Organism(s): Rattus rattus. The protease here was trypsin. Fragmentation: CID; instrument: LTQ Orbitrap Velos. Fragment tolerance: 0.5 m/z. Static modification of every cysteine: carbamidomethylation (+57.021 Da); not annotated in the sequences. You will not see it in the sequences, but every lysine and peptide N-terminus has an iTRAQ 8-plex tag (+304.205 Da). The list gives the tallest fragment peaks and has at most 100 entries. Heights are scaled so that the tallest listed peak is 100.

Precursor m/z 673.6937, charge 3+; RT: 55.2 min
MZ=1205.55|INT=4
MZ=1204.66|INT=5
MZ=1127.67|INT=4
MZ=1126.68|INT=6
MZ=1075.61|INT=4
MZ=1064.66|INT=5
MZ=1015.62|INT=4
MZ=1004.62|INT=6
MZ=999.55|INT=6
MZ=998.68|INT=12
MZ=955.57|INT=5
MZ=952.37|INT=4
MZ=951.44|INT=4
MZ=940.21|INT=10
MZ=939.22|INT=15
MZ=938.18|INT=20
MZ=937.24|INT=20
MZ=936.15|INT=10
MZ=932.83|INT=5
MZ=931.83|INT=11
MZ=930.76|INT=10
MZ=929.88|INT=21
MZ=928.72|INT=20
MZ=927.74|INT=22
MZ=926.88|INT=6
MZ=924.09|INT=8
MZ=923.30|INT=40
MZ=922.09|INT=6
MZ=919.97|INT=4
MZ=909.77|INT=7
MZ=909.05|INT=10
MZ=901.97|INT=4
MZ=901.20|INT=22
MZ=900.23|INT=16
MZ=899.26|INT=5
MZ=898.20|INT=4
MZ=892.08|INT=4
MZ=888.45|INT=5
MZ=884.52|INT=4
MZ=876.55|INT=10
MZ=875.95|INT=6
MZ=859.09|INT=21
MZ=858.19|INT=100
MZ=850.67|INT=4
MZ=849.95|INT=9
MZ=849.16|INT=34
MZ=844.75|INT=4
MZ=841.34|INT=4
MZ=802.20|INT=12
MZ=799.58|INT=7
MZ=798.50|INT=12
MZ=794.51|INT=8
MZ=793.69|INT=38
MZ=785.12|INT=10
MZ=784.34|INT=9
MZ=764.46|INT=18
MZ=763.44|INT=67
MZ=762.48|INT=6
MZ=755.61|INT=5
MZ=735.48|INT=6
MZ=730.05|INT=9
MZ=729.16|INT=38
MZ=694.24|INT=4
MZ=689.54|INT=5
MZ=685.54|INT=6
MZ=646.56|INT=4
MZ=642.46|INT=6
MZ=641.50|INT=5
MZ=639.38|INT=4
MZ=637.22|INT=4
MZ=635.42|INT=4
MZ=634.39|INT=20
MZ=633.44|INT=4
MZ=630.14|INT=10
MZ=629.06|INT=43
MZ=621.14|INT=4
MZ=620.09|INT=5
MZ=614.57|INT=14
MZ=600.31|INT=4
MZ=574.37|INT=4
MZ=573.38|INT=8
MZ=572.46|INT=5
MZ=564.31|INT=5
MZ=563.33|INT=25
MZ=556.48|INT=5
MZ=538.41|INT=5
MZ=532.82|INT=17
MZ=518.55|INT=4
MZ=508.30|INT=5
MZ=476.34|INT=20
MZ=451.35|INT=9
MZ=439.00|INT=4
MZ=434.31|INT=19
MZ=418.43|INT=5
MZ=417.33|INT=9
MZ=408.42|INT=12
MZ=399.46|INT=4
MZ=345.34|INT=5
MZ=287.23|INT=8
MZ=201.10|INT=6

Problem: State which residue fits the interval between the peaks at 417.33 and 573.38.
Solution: It works out to 156.05, which fits arginine (R) (residue mass 156.10).

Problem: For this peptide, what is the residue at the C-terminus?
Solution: It is arginine (R).

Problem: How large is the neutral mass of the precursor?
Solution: A neutral mass of 2018.059 Da follows from (m/z − 1.00728) × 3.

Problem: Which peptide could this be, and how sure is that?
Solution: EEAEIQAELERLER [99%]

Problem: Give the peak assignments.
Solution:
- 417.33: y3
- 573.38: y4
- 408.42: y6++
- 1015.62: y8
- 508.30: y8++
- 572.46: y9++
- 629.06: y10++
- 729.16: y12++
- 793.69: y13++
- 434.31: b1
- 563.33: b2
- 634.39: b3
- 763.44: b4
- 876.55: b5
- 1004.62: b6
- 1075.61: b7
- 1204.66: b8
- 802.20: b11++
- 858.19: b12++
- 923.30: b13++
- 798.50: y6-NH3
- 287.23: y4++ or y2-NH3
- 564.31: b2 13C
- 635.42: b3 13C
- 764.46: b4 13C
- 799.58: y6-NH3 13C
- 1205.55: b8 13C

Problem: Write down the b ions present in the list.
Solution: b1, b2, b3, b4, b5, b6, b7, b8, b11, b12 and b13.

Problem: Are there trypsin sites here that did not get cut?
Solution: Cleavage was missed after R11, for a total of 1.

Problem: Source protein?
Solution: Tousled-like kinase 2 (Tlk2, A0A8I5ZZQ4, Rattus norvegicus), residues 439 to 452; number of other genes with the same peptide: 3.